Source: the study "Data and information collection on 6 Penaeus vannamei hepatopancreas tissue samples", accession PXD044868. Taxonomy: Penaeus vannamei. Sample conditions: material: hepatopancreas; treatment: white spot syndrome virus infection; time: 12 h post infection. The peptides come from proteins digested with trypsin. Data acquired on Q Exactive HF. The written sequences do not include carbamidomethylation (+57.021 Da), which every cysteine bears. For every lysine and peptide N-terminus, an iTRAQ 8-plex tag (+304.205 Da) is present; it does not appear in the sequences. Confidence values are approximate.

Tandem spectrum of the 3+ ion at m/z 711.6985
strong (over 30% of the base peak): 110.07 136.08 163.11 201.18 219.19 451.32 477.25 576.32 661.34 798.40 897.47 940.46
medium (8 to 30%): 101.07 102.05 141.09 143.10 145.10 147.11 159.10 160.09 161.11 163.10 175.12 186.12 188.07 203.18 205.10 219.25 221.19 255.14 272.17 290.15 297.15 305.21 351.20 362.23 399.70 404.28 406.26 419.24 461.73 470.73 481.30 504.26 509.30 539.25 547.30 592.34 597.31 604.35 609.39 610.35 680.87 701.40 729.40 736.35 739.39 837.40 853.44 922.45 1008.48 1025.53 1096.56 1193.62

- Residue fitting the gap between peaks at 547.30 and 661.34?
  They sit 114.04 apart, and that matches asparagine (N) (residue mass 114.04).

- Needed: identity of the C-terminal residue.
  Arginine (R).

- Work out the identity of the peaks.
  101.07 -> Imm-Q; 102.05 -> Imm-E; 110.07 -> Imm-H; 175.12 -> y1; 255.14 -> y2-NH3; 272.17 -> y2; 297.15 -> internal PAQ; 362.23 -> b1; 399.70 -> y6 2+; 419.24 -> y3; 481.30 -> a2; 509.30 -> b2; 547.30 -> y4; 592.34 -> b3-H2O; 597.31 -> y10 2+; 610.35 -> b3; 661.34 -> y5; 739.39 -> b4; 798.40 -> y6; 853.44 -> b5; 897.47 -> y7; 922.45 -> b6-H2O; 940.46 -> b6; 1025.53 -> y8; 1096.56 -> y9; 1193.62 -> y10

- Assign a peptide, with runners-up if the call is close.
  GFTENSPAQVHNQFPR
Certainty: 99%

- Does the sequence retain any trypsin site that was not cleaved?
  Missed cleavages: none.

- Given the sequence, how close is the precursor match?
  The calculated m/z equals 711.6975; accordingly, the error equals +1.4 ppm.

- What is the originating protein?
  Glycoside hydrolase family 31 TIM barrel domain-containing protein (C7M84_007924, A0A3R7M6W2), residues 406 to 421.

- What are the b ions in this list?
  b1, b2, b3, b4, b5 and b6.